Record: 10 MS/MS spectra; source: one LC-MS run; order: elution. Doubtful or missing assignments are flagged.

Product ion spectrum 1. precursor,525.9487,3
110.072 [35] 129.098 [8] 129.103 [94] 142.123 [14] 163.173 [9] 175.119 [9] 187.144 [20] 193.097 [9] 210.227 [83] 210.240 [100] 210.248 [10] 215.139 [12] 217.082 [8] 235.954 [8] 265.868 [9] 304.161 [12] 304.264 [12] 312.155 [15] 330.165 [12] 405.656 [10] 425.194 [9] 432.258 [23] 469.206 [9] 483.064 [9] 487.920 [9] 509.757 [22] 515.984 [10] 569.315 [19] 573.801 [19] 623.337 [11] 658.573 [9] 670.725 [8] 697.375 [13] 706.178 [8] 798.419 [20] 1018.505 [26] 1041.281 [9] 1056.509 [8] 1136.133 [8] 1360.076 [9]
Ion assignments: y1 = 175.119, y2 = 304.161, y3 = 432.258, y4 = 569.315, y6 = 697.375, y7 = 798.419, y9 = 1018.505, y9++ = 509.757, y10++ = 573.801, y11++ = 623.337, y13+++ = 487.920, b2 = 215.139, b3 = 330.165, b3-H2O = 312.155, a2 = 187.144, imm(H) = 110.072
Peptide call: LTDVKGYTGAHKER as its M+1 isotope
Chance of being right: 99%
Close rivals: none close
Formula: C68H111N21O22 | Explained intensity: 37%

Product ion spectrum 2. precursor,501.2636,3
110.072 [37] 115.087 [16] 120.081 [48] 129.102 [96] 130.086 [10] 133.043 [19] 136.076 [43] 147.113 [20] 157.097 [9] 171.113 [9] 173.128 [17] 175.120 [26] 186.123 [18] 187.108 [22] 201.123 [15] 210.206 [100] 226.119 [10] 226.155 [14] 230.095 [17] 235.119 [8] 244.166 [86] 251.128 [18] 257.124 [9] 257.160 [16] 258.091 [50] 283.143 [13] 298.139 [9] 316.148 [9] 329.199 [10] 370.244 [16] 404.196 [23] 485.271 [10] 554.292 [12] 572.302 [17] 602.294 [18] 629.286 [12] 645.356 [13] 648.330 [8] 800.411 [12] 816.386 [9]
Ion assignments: y1 = 147.113, y2 = 244.166, y3 = 404.196, y4++ = 251.128, y5 = 602.294, y7 = 816.386, b3 = 257.160, b4 = 370.244, b5 = 485.271, b6 = 572.302, b8 = 800.411, y1-H2O = 129.102, y1-NH3 = 130.086, y2-H2O = 226.155, b6-H2O = 554.292, IDS-H2O internal = 298.139, IDS internal = 316.148, imm(C(cam)) = 133.043
Peptide call: AGKIDSLDVTPC[Carbamidomethyl]PK as its M+1 isotope
Chance of being right: 99%
Close rivals: none close
Formula: C64H109N17O22S | Explained intensity: 45%

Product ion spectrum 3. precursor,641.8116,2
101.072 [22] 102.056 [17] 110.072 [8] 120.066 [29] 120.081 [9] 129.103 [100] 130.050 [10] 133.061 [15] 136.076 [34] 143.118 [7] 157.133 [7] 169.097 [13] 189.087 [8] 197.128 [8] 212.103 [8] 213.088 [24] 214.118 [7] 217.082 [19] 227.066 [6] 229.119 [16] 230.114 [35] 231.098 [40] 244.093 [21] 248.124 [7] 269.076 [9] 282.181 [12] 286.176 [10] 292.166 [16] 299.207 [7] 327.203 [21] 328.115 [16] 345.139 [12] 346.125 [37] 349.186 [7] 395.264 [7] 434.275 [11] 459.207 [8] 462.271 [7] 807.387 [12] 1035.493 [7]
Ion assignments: y1 = 120.066, y2 = 248.124, b2 = 292.166, b3 = 349.186, b4 = 462.271, b7 = 807.387, b9 = 1035.493, y1-H2O = 102.056, y2-H2O = 230.114, y2-NH3 = 231.098, y3-H2O = 345.139, y3-NH3 = 346.125, y4-NH3 = 459.207, a4 = 434.275, SE-CO internal = 189.087, SE internal = 217.082, LD internal = 229.119, DQ internal = 244.093, KGI internal = 299.207, imm(Q) = 101.072, imm(Y) = 136.076
Peptide call: YKGISEELDQT
Chance of being right: 99%
Close rivals: none close
Formula: C55H87N13O22 | Explained intensity: 56%

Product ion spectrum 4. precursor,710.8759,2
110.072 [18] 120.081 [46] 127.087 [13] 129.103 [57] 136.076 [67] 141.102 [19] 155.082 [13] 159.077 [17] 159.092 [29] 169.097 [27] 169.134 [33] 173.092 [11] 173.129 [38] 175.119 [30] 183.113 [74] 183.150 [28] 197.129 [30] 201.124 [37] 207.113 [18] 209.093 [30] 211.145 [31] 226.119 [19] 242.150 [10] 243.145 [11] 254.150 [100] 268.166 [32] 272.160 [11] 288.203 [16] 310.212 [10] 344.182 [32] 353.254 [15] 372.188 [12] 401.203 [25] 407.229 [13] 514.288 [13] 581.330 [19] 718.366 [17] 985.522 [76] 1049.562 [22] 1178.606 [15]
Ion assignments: y1 = 175.119, y6 = 718.366, y9 = 985.522, b2 = 201.124, b3 = 272.160, b2-H2O = 183.113, b3-H2O = 254.150, a2 = 173.129, PA-CO internal = 141.102, TA-H2O internal = 155.082, AS internal = 159.077, PA internal = 169.097, TA internal = 173.092, AVA internal = 242.150, PAV internal = 268.166, imm(Y) = 136.076, imm(W) = 159.092
Peptide call: VTAYPAVASAWQR as its M+1 isotope
Chance of being right: 75%
Close rivals: none close

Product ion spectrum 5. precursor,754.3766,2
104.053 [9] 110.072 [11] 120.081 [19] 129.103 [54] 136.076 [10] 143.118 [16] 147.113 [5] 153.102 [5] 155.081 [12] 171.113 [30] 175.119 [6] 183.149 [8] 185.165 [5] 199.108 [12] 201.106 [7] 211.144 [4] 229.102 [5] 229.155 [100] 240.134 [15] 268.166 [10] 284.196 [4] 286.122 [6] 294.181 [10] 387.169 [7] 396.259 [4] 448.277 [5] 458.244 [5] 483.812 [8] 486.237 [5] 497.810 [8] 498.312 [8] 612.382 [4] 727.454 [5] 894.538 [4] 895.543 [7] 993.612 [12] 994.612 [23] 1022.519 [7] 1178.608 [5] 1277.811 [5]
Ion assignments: y2 = 294.181, y9 = 1022.519, y11 = 1178.608, b2 = 199.108, b4 = 387.169, b5 = 486.237, a2 = 171.113, a5 = 458.244, PMG internal = 286.122, imm(M) = 104.053, imm(F) = 120.081
Peptide call: TPMGVTAENLAEKF
Chance of being right: 85%
Close rivals: none close
Formula: C66H106N16O22S | Explained intensity: 24%

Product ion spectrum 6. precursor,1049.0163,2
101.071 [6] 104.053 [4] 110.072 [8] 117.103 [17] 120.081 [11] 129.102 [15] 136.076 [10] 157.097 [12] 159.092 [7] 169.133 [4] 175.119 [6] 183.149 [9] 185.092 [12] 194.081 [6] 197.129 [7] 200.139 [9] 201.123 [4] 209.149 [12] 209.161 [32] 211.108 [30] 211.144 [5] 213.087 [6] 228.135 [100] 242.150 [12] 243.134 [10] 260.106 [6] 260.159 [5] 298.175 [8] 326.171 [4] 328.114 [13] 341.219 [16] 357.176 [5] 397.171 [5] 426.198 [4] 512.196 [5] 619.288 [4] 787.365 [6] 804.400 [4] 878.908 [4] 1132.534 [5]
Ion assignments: y2 = 260.159, y6 = 804.400, y9 = 1132.534, y15++ = 878.908, b2 = 228.135, b3 = 341.219, y2-H2O = 242.150, y2-NH3 = 243.134, y6-NH3 = 787.365, b2-NH3 = 211.108, a2 = 200.139, PS-CO internal = 157.097, LP-CO internal = 183.149, PS internal = 185.092, LP internal = 211.144, PD internal = 213.087, MQ internal = 260.106, LPS internal = 298.175, PDD internal = 328.114, PSPD internal = 397.171, PSPDD internal = 512.196, imm(Q) = 101.071, imm(M) = 104.053
Peptide call: VQLPSPDDIAQERQEMQL
Chance of being right: 85%
Close rivals: none close
Formula: C88H145N25O32S | Explained intensity: 65%

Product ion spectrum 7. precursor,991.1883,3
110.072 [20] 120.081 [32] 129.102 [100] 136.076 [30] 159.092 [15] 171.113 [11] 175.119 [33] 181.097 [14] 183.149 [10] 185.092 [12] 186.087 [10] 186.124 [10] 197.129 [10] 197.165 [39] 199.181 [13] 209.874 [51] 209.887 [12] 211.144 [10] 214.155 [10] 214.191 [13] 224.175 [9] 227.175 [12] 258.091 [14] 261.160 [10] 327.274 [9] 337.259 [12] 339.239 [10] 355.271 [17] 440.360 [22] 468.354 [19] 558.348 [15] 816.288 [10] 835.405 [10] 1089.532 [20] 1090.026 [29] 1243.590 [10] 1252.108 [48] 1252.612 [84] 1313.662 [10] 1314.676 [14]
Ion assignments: y1 = 175.119, y4 = 558.348, y18++ = 1089.532, y21++ = 1252.108, b3 = 355.271, b4 = 468.354, y21-NH3++ = 1243.590, b2-H2O = 224.175, b3-H2O = 337.259, a2 = 214.191, a3 = 327.274, a4 = 440.360, imm(H) = 110.072, imm(Y) = 136.076, imm(W) = 159.092, y18++ isotope = 1090.026, y21++ isotope = 1252.612
Peptide call: KILIPLDGSQHAEAAYQWYLDNIRR as its M+1 isotope
Chance of being right: 50%
Close rivals: none close

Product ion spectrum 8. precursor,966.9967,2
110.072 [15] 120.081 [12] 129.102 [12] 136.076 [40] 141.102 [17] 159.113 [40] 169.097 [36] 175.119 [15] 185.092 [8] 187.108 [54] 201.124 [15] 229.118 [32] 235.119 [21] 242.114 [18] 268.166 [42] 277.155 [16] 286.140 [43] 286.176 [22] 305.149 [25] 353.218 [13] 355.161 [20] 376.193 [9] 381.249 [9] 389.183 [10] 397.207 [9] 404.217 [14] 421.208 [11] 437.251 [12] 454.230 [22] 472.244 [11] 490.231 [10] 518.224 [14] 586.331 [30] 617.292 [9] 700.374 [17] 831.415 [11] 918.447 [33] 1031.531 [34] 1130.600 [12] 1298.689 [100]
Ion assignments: y1 = 175.119, y3 = 376.193, y5 = 586.331, y6 = 700.374, y7 = 831.415, y8 = 918.447, y9 = 1031.531, y10 = 1130.600, y12 = 1298.689, b2 = 187.108, b3 = 286.176, b5 = 472.244, b2-H2O = 169.097, b3-H2O = 268.166, b4-H2O = 397.207, b5-H2O = 454.230, b6-H2O = 617.292, a2 = 159.113, LS internal = 201.124, VE internal = 229.118, VEG internal = 286.140, PAVL internal = 381.249, GYPA internal = 389.183, imm(Y) = 136.076
Peptide call: SVVEGYPAVLSMNPLSNR
Chance of being right: 99%
Close rivals: none close
Formula: C84H137N23O27S | Explained intensity: 73%

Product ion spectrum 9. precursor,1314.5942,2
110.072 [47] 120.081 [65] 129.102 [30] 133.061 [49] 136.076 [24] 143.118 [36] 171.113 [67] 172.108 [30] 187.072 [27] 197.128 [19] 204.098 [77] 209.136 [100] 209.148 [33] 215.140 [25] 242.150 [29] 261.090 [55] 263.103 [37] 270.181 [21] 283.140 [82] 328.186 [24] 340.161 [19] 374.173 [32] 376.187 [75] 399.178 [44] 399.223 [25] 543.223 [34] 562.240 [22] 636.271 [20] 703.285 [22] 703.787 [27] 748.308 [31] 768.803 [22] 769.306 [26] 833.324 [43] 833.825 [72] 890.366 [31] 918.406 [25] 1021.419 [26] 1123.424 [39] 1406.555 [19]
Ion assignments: y1 = 133.061, y2 = 204.098, b3 = 399.178, b4 = 562.240, b6 = 748.308, b10 = 1123.424, b13++ = 703.285, b14++ = 768.803, b15++ = 833.324, y2-NH3 = 187.072, AVA internal = 242.150, VAV internal = 270.181, PGQ internal = 283.140, DLV internal = 328.186, GPGQ internal = 340.161, MEI internal = 374.173, IFD internal = 376.187, DLVA internal = 399.223, PGQME internal = 543.223, imm(H) = 110.072, imm(F) = 120.081, imm(Y) = 136.076, b13++ isotope = 703.787, b14++ isotope = 769.306, b15++ isotope = 833.825
Peptide call: NFHYGETC[Carbamidomethyl]GGPGQMEIFDLVAVAN as its M+2 isotope
Chance of being right: 90%
Close rivals: none close
Formula: C115H168N30O37S2 | Explained intensity: 64%

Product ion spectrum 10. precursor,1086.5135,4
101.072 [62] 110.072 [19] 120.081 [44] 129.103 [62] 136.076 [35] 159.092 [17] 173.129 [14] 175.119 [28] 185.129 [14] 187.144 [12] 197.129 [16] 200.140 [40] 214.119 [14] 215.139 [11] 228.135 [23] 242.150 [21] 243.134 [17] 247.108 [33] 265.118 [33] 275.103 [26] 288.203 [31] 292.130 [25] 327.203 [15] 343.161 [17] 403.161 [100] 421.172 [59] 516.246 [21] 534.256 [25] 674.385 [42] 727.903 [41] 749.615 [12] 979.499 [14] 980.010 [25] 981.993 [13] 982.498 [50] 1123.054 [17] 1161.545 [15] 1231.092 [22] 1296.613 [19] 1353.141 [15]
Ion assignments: y1 = 175.119, y2 = 288.203, y6 = 674.385, y13++ = 727.903, y17++ = 979.499, y22++ = 1231.092, y23++ = 1296.613, y24++ = 1353.141, y31+++ = 1161.545, b3 = 421.172, b4 = 534.256, b2-H2O = 275.103, b3-H2O = 403.161, b4-H2O = 516.246, a2 = 265.118, NI-CO internal = 200.140, VN internal = 214.119, LE-CO internal = 215.139, NI internal = 228.135, QL internal = 242.150, LE internal = 243.134, YQ internal = 292.130, LVN internal = 327.203, GDIG internal = 343.161, imm(Q) = 101.072, imm(F) = 120.081, imm(Y) = 136.076
Peptide call: EYQLVNISDEGFLELMSEN[Deamidated]GDMKEDIRLPEGDIGSEIR as its M+1 isotope
Chance of being right: 90%
Close rivals: none close
Formula: C185H293N47O69S2 | Explained intensity: 73%

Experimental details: The biological source of the sample is Macrostomum lignano. Experimental condition: strain: DV1. Proteins were cut into peptides with trypsin. Instrument = Q Exactive; fragmentation = HCD.